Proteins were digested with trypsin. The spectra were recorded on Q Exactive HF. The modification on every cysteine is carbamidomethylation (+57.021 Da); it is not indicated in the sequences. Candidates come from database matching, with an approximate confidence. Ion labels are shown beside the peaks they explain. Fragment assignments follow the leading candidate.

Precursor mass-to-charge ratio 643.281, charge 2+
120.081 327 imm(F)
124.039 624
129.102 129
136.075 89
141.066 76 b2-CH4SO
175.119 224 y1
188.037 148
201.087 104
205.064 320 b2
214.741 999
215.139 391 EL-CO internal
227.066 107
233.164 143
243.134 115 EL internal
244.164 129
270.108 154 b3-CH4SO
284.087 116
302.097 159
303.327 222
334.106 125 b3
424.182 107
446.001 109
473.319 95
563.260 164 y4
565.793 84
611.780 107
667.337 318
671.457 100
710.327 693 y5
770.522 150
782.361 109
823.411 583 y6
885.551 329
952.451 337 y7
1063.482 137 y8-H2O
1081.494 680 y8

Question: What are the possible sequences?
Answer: GM(+15.99)EELFEQMR - 0.99

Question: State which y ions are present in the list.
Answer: y1, y4, y5, y6, y7 and y8.

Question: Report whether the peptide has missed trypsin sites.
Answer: Zero missed sites.

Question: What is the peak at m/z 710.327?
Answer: m/z 710.327 corresponds to y5, i.e. the last 5 residues (FEQMR), charge 1+.

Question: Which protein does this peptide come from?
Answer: Aspartate-semialdehyde dehydrogenase (asd, B9L8X2, Nautilia profundicola), residues 167 to 176.